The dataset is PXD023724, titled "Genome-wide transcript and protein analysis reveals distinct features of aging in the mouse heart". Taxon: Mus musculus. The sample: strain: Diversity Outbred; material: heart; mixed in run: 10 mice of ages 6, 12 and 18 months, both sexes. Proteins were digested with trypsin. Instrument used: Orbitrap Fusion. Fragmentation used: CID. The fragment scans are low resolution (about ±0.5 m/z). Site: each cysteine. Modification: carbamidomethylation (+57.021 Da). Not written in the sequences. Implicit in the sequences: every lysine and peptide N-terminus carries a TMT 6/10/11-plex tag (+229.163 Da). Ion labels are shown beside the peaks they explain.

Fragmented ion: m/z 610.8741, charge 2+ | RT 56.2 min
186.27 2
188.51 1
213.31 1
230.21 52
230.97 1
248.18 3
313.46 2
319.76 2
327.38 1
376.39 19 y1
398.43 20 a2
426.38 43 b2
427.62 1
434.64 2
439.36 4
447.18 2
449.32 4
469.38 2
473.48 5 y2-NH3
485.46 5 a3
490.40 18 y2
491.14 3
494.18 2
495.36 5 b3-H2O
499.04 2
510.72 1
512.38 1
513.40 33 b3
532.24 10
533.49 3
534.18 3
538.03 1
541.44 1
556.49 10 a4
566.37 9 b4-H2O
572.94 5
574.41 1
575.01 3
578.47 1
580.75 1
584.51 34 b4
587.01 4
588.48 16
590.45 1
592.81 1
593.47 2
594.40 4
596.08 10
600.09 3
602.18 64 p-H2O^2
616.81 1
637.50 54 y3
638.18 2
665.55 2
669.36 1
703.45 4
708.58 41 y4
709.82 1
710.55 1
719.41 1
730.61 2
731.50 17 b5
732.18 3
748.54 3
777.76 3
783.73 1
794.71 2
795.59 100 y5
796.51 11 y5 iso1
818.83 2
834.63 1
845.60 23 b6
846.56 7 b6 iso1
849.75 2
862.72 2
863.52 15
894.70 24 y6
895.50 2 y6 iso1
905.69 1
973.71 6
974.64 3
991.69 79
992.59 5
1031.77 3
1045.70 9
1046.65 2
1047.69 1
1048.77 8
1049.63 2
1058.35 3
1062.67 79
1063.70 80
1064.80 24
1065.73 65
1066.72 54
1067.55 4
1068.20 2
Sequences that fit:
1) PVSAFNK [very strong]
Modifications: only the fixed ones
Elemental formula: C51[13C]8H95N11[15N]2O14
Theoretical neutral mass: 1219.7331 Da
Mass error: +0.5 ppm
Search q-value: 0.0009
Neutral mass: 1219.734 Da